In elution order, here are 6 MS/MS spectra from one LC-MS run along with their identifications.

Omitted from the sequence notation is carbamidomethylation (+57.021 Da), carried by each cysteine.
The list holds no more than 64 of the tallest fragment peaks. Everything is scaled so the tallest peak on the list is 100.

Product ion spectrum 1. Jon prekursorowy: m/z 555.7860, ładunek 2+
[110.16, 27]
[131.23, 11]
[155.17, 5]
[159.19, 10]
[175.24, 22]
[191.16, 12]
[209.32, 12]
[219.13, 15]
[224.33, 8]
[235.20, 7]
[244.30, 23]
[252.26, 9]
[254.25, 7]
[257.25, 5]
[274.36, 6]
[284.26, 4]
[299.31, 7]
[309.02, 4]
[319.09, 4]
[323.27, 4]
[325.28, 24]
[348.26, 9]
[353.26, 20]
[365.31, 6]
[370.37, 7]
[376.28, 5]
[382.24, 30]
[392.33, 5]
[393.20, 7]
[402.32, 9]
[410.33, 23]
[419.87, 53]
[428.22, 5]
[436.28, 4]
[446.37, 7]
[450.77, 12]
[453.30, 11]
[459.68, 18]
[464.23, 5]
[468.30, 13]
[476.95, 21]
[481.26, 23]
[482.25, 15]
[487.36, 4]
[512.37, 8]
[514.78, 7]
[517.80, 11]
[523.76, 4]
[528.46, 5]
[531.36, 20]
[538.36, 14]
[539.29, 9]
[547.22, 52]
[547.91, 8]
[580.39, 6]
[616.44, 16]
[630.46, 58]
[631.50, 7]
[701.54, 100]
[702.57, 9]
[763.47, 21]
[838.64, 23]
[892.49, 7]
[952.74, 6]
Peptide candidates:
1. SANHAVEQVR, 99%
Monoisotopic mass: 1109.5578 Da
Matched peaks: 175.24 is y1, 274.36 is y2, 402.32 is y3, 531.36 is y4, 630.46 is y5, 701.54 is y6, 838.64 is y7, 419.87 is y7^2, 952.74 is y8, 476.95 is y8^2, 512.37 is y9^2, 159.19 is b2, 410.33 is b4, 481.26 is b5, 580.39 is b6, 257.25 is y2-NH3, 392.33 is b4-H2O, 393.20 is b4-NH3, 464.23 is b5-NH3, 131.23 is a2, 382.24 is a4, 453.30 is a5, 547.22 is prec-H2O^2, 110.16 is imm. H, 631.50 is y5+i, 702.57 is y6+i

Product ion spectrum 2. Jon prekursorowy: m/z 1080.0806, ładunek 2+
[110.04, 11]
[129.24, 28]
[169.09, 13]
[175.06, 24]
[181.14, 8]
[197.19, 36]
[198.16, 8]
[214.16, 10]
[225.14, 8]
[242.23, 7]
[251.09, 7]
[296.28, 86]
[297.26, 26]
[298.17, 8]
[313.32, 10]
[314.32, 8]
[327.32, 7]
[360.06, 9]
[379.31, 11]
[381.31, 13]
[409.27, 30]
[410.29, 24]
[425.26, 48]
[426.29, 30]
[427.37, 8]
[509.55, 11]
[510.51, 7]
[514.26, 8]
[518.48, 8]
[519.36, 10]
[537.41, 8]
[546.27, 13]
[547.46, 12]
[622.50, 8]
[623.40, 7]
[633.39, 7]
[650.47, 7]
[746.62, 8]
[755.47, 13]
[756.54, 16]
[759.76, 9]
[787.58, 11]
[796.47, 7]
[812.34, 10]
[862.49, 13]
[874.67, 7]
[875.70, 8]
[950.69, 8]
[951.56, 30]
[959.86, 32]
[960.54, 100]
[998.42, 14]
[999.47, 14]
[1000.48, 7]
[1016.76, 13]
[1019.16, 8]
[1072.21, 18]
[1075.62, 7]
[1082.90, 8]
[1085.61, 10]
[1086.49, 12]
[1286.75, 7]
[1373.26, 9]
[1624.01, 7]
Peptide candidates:
1. KIPVVIHSSLSGSANEDHIR, 90%
Monoisotopic mass: 2158.1495 Da
Matched peaks: 175.06 is y1, 425.26 is y3, 998.42 is y9, 1085.61 is y10, 755.47 is y14^2, 812.34 is y15^2, 959.86 is y18^2, 242.23 is b2, 537.41 is b5, 650.47 is b6, 787.58 is b7, 874.67 is b8, 950.69 is y18-H2O^2, 225.14 is b2-NH3, 519.36 is b5-H2O, 633.39 is b6-NH3, 214.16 is a2, 622.50 is a6, 110.04 is imm. H

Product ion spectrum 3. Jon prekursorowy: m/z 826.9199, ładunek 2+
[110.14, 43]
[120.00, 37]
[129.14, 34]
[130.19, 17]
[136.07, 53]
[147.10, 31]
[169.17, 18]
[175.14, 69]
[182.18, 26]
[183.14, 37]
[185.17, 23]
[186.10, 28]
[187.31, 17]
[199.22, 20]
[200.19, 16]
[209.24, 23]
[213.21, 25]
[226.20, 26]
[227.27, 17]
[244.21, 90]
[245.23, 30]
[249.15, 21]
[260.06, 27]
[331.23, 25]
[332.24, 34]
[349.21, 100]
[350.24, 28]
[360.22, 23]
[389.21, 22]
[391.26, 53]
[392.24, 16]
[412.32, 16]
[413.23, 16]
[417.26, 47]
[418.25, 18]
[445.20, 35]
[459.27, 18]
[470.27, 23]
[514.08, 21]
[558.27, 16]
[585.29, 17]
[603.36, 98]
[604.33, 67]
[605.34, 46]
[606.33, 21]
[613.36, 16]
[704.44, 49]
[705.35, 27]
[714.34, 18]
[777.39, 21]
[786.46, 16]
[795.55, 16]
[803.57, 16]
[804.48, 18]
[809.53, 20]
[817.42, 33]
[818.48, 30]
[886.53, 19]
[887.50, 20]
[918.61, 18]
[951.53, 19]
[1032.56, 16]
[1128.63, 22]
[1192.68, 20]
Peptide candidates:
1. QGYILQM(+15.99)SLPDFPK, 99%
Monoisotopic mass: 1651.8280 Da
Matched peaks: 147.10 is y1, 244.21 is y2, 391.26 is y3, 603.36 is y5, 803.57 is y7, 186.10 is b2, 349.21 is b3, 129.14 is y1-H2O, 226.20 is y2-H2O, 585.29 is y5-H2O, 786.46 is y7-NH3, 169.17 is b2-NH3, 331.23 is b3-H2O, 332.24 is b3-NH3, 445.20 is b4-NH3, 558.27 is b5-NH3, 1032.56 is b9-H2O, 817.42 is prec-H2O^2, 120.00 is imm. F, 136.07 is imm. Y, 350.24 is b3+i, 392.24 is y3+i

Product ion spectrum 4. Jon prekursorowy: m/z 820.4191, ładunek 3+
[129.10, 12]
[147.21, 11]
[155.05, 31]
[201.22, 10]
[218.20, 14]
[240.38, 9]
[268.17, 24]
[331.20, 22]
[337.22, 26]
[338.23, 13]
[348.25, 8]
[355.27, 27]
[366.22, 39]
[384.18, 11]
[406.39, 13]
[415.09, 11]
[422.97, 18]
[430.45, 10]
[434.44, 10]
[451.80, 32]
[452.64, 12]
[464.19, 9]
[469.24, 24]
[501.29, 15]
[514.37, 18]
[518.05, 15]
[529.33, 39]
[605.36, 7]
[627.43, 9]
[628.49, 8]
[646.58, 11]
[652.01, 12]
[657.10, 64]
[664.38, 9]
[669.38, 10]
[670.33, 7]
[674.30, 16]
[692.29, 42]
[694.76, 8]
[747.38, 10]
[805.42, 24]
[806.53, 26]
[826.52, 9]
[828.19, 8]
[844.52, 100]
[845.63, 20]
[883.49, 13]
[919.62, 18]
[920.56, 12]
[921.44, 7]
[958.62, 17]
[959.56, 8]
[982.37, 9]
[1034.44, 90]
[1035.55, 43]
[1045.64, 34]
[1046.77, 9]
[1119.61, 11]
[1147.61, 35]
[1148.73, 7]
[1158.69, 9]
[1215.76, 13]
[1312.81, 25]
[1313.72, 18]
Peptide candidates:
1. LDHYYLNDIPGLSNPTSEVLAK, 99%
Monoisotopic mass: 2458.2380 Da
Matched peaks: 147.21 is y1, 218.20 is y2, 331.20 is y3, 430.45 is y4, 747.38 is y7, 844.52 is y8, 422.97 is y8^2, 958.62 is y9, 1045.64 is y10, 1158.69 is y11, 1215.76 is y12, 1312.81 is y13, 657.10 is y13^2, 828.19 is y16^2, 366.22 is b3, 529.33 is b4, 692.29 is b5, 805.42 is b6, 919.62 is b7, 1034.44 is b8, 518.05 is b8^2, 1147.61 is b9, 129.10 is y1-H2O, 826.52 is y8-H2O, 348.25 is b3-H2O, 674.30 is b5-H2O, 501.29 is a4, 664.38 is a5, 1119.61 is a9, 201.22 is a2 or y2-NH3, 845.63 is y8+i, 920.56 is b7+i, 959.56 is y9+i, 1035.55 is b8+i, 1046.77 is y10+i, 1148.73 is b9+i, 1313.72 is y13+i

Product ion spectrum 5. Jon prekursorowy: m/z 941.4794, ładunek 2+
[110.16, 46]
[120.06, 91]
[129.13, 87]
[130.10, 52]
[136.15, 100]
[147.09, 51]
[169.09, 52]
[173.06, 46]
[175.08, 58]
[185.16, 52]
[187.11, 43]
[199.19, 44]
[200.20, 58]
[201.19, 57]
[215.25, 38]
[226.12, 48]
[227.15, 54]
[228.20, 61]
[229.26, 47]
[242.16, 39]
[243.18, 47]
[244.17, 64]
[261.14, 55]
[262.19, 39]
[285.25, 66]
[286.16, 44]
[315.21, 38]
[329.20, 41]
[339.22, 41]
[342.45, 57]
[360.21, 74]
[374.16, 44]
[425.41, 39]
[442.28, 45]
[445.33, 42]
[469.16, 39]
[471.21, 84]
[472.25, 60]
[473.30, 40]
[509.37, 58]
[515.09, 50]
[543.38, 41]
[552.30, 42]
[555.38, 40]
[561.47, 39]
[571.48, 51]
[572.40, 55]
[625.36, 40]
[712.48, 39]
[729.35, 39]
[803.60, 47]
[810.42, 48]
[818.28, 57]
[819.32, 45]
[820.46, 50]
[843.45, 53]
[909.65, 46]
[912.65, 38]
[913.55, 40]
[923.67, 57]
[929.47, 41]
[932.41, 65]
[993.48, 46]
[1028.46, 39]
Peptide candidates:
1. M(+15.99)IVLVTGATAGFGECIAR, 90%
Monoisotopic mass: 1880.9488 Da
Matched peaks: 175.08 is y1, 261.14 is b2, 360.21 is b3, 572.40 is b5, 228.20 is y2-H2O, 932.41 is prec-H2O^2

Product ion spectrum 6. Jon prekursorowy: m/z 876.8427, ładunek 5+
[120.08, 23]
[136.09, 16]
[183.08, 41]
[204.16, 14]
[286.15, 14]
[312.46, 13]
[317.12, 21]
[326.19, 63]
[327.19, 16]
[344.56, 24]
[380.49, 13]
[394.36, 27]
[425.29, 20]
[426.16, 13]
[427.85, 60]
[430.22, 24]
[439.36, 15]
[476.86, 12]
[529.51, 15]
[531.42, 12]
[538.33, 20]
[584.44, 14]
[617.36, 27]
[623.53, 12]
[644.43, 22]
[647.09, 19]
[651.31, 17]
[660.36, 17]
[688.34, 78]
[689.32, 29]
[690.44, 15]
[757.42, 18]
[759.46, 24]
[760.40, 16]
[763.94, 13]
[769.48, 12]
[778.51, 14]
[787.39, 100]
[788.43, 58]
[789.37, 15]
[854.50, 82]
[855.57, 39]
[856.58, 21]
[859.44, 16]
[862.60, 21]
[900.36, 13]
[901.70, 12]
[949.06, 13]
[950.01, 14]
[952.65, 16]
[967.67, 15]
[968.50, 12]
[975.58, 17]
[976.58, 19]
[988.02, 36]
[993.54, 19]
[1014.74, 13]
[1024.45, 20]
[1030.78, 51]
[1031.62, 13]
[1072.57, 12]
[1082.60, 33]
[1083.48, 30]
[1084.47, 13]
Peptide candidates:
1. ERAPYAVIGDATEEQHLSLHDNHFDNQPIDLPLDVLLGK, 90%
Monoisotopic mass: 4379.1822 Da
Matched peaks: 204.16 is y2, 317.12 is y3, 430.22 is y4, 644.43 is y6, 757.42 is y7, 854.50 is y8, 427.85 is y8^2, 1082.60 is y10, 647.09 is y12^2, 286.15 is b2, 617.36 is b5, 688.34 is b6, 344.56 is b6^2, 787.39 is b7, 394.36 is b7^2, 1072.57 is b10, 660.36 is a6, 967.67 is y9 or y17^2, 120.08 is imm. F, 136.09 is imm. Y, 689.32 is b6+i, 788.43 is b7+i, 855.57 is y8+i

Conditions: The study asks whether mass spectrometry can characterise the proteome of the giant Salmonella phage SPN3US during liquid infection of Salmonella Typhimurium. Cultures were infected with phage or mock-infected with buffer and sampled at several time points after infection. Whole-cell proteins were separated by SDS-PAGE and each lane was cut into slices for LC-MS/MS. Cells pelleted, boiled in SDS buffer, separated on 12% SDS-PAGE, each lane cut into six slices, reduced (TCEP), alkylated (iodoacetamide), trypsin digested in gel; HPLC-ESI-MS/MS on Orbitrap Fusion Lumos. Sample conditions: organism: Salmonella enterica serovar Typhimurium; material: cells; medium: M9CA medium with glucose. Enzymatic digestion was performed using trypsin. The peptides were measured on Orbitrap Fusion Lumos. Expect fragment mass errors of up to 0.5 m/z.